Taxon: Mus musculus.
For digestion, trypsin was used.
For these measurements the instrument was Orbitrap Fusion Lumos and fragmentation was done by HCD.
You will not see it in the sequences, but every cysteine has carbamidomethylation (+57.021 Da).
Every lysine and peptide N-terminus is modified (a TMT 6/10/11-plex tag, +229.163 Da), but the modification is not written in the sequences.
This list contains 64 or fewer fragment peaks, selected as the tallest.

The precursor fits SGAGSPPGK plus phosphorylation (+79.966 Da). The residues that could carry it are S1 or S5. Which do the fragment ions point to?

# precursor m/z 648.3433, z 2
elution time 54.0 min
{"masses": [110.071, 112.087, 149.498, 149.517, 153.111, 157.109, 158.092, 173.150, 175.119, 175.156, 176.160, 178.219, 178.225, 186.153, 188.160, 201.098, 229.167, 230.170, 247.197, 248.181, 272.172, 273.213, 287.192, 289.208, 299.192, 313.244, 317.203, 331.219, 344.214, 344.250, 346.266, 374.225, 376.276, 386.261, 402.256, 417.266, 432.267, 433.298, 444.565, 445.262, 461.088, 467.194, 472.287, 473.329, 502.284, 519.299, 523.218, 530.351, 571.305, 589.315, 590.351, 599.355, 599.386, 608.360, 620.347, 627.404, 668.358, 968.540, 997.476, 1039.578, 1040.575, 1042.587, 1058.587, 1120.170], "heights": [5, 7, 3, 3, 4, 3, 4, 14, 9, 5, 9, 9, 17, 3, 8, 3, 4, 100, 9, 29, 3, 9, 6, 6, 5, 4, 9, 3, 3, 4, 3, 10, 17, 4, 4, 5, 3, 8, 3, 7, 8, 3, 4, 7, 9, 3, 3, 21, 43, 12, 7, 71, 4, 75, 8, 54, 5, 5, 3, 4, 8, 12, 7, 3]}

Position of the modification: S5. Written out: SGAGS[+79.9663]PPGK. The ion evidence from b1 at 317.203, b2 at 374.225 and b4 at 502.284 matches a modified S5 and not a modification on S1.

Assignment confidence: near certain
Interpreted peaks:
376.276 → y1
433.298 → y2
530.351 → y3
627.404 → y4
317.203 → b1
374.225 → b2
445.262 → b3
502.284 → b4
571.305 → b5-H3PO4
668.358 → b6-H3PO4
289.208 → a1
417.266 → a3
599.355 → precursor-H3PO4(2+)
230.170 → intact tag